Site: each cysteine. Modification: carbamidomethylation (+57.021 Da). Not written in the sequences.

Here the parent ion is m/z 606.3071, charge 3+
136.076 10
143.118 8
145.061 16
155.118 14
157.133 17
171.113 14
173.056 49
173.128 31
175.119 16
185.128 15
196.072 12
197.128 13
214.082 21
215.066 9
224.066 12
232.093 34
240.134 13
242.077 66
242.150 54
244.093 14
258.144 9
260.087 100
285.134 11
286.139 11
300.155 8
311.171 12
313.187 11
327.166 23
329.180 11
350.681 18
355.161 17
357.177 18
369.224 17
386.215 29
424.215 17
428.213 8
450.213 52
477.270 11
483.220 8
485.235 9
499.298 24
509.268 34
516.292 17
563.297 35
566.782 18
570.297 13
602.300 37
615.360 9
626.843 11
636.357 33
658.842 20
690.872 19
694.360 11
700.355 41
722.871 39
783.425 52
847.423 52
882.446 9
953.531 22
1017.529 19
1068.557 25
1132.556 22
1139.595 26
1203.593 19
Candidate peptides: {"DGSIGAIADGIFHIGM[Oxidation]AR": "very strong"}
Precursor error: +3.1 ppm
Explained intensity: 85%
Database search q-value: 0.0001
Protein: 6-phosphogluconolactonase (pgl_2, C7GD36)
Residues: 118-135
Species: Roseburia intestinalis
Order not fixed by the main ion series: D1-G2, G10-I11, G15-A17
Fragment annotation:
y1	175.119
y4	450.213
y5	563.297
y6	700.355
y6++	350.681
y7	847.423
y7++	424.215
y9	1017.529
y9++	509.268
y10	1132.556
y10++	566.782
y11	1203.593
y11++	602.300
y12++	658.842
y13++	694.360
y14++	722.871
b2	173.056
b3	260.087
y4-CH4SO	386.215
y5-CH4SO	499.298
y6-CH4SO	636.357
y7-CH4SO	783.425
y9-CH4SO	953.531
y9-CH4SO++	477.270
y10-CH4SO	1068.557
y11-CH4SO	1139.595
y11-CH4SO++	570.297
y12-CH4SO++	626.843
y14-CH4SO++	690.872
b3-H2O	242.077
b4-H2O	355.161
b6-H2O	483.220
a2	145.061
a3	232.093
int IG-CO	143.118
int AI-CO	157.133
int IG	171.113
int AI	185.128
int GSI-H2O	240.134
int IGA	242.150
int ADG	244.093
int GSI	258.144
int FH	285.134
int DGI	286.139
int IAD	300.155
int GAIA	313.187
int SIGA	329.180
int IADG	357.177

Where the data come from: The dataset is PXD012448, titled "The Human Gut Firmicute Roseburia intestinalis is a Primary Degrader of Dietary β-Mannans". The sample comes from Roseburia intestinalis L1-82. The sample: strain: L1-82; genome: PRJNA30005; medium: YCFA with 0.5% glucose; time: mid-exponential phase. The digestion used trypsin. The spectra come from Q Exactive, and fragmentation was by HCD.